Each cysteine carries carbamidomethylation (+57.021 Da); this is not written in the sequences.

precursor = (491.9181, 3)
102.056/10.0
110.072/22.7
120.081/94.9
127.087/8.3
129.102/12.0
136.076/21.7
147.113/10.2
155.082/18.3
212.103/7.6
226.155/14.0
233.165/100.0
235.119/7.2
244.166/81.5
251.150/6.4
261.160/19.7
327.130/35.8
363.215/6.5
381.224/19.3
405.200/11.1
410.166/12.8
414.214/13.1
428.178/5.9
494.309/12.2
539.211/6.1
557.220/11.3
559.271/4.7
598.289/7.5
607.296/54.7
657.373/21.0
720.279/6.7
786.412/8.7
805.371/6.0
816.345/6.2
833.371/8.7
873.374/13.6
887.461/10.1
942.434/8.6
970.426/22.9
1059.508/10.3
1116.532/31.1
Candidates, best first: {"IFPGGDTEYLHPK": 0.99}
Modified residues: none
Calculated monoisotopic mass: 1472.7300 Da
Matched intensity: 88%
Cleavages seen: 10 of 12
Precursor neutral mass: 1472.732 Da
Residues the ladder does not order: I1-F2, G5-D6
Peak annotations:
a2 233.165
imm(F) 120.081
y2 244.166
y11^2 607.296
int PGGD 327.130
y10 1116.532
imm(H) 110.072
imm(Y) 136.076
y5 657.373
b2 261.160
y3 381.224
int PG 155.082
y2-H2O 226.155
int YLH 414.214
y4 494.309
y1-H2O 129.102
int PGGDTE 557.220
y11^3 405.200
y9 1059.508
y1 147.113
y7 887.461
imm(E) 102.056
y6 786.412
int PG-CO 127.087
int PGG 212.103
y11-H2O^2 598.289
int HP 235.119
y3-H2O 363.215
int LH 251.150
int PGGDT 428.178

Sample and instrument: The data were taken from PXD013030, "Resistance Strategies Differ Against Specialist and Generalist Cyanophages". The sample: organism: Synechococcus; treatment: cyanophage infection. Enzyme: trypsin. How were the spectra acquired? On Q Exactive, using HCD.